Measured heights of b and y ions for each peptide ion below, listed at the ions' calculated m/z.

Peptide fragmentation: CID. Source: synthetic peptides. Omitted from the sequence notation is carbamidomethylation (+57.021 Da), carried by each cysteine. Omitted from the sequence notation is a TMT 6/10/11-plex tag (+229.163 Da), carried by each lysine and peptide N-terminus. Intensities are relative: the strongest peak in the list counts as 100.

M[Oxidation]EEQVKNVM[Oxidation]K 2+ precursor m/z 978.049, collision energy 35
376.276	73	y1
377.206	24	b1
506.248	32	b2
523.311	59	y2
547.344	5	y5²⁺
596.878	5	y6²⁺
610.341	8	b6²⁺
622.380	32	y3
635.291	62	b3
660.907	68	y7²⁺
667.363	11	b7²⁺
716.897	16	b8²⁺
725.429	81	y8²⁺
736.422	92	y4
763.349	49	b4
789.950	43	y9²⁺
790.415	24	b9²⁺
862.418	59	b5
1093.680	89	y5
1192.749	51	y6
1219.676	78	b6
1320.807	68	y7
1333.719	32	b7
1432.787	100	b8
1449.850	62	y8
1578.893	35	y9
1579.822	62	b9

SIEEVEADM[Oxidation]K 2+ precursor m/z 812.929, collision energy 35
317.202	9	b1
376.276	12	y1
430.286	9	b2
523.311	49	y2
559.329	28	b3
638.338	8	y3
688.371	35	b4
709.375	21	y4
787.440	29	b5
838.418	16	y5
916.482	33	b6
937.486	14	y6
987.520	15	b7
1066.529	14	y7
1102.547	100	b8
1195.571	10	y8
1249.582	5	b9
1308.655	6	y9

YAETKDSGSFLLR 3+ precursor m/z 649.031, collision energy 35
393.234	5	b1
464.271	4	b2
526.313	5	b5²⁺
548.355	5	y4
583.827	72	b6²⁺
593.313	9	b3
626.367	2	y9²⁺
627.343	14	b7²⁺
635.388	14	y5
655.853	2	b8²⁺
676.890	21	y10²⁺
692.409	3	y6
694.361	1	b4
699.369	6	b9²⁺
741.412	4	y11²⁺
772.904	27	b10²⁺
776.930	16	y12²⁺
779.441	32	y7
829.445	45	b11²⁺
885.988	22	b12²⁺
894.468	100	y8

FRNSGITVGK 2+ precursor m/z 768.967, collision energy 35
376.276	35	y1
377.239	11	b1
402.263	2	y6²⁺
433.297	36	y2
503.288	2	b7²⁺
532.366	13	y3
533.340	13	b2
552.822	3	b8²⁺
580.851	6	y9²⁺
581.333	5	b9²⁺
633.413	25	y4
647.383	11	b3
734.415	9	b4
746.497	100	y5
791.436	5	b5
803.519	13	y6
890.551	15	y7
904.520	10	b6
1004.594	21	y8
1005.568	15	b7
1104.636	16	b8
1160.695	12	y9
1161.658	21	b9

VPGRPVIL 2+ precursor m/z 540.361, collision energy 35
245.186	2	y2
320.211	11	b4²⁺
327.719	3	y6²⁺
329.239	44	b1
418.271	9	b6²⁺
426.291	1	b2
441.307	5	y4
474.813	21	b7²⁺
483.313	46	b3
597.408	3	y5
639.414	6	b4
654.430	1	y6
751.482	100	y7
948.619	1	b7

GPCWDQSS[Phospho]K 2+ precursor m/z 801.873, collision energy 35
287.192	6	b1
376.276	49	y1
384.244	1	b2
543.274	6	y2
544.275	6	b3
610.254	3	y7²⁺
630.306	7	y3
658.781	5	y8²⁺
730.354	18	b4
758.365	34	y4
845.381	100	b5
873.392	6	y5
973.440	11	b6
1059.471	3	y6
1060.472	9	b7
1219.502	4	y7
1227.470	2	b8
1316.554	4	y8